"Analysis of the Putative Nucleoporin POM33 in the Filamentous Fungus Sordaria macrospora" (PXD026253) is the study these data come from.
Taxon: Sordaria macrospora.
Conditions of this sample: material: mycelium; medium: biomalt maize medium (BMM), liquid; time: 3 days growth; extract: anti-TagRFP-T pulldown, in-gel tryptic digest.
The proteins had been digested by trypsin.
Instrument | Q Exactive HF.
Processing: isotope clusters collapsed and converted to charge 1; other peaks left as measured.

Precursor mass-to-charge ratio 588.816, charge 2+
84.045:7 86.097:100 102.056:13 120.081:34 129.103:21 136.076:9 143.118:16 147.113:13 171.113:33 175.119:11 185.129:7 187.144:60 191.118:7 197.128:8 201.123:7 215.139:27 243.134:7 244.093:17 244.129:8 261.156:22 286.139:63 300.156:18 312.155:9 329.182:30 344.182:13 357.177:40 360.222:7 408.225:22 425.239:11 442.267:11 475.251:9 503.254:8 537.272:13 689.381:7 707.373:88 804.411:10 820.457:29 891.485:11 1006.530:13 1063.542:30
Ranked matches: {"LGDAIGLEFNK": "99%"}
Modifications: none; Chemical formula: C53H85N13O17; Taxon: Sordaria macrospora; Precursor neutral mass: 1175.617 Da; Residues whose order the peaks leave open: G6-L7
Peak annotations:
ion	m/z
imm. L/I	86.097
y6	707.373
b3	286.139
b4	357.177
imm. F	120.081
b2	171.113
y10	1063.542
a4	329.182
y7	820.457
internal LE-CO	215.139
y3	408.225
y2	261.156
y1-H2O	129.103
internal DAI	300.156
internal GDA	244.093
a2	143.118
imm. E	102.056
y4	537.272
y9	1006.530
y1	147.113
y2-NH3	244.129
internal LE	243.134
imm. E-H2O	84.045
internal AI	185.129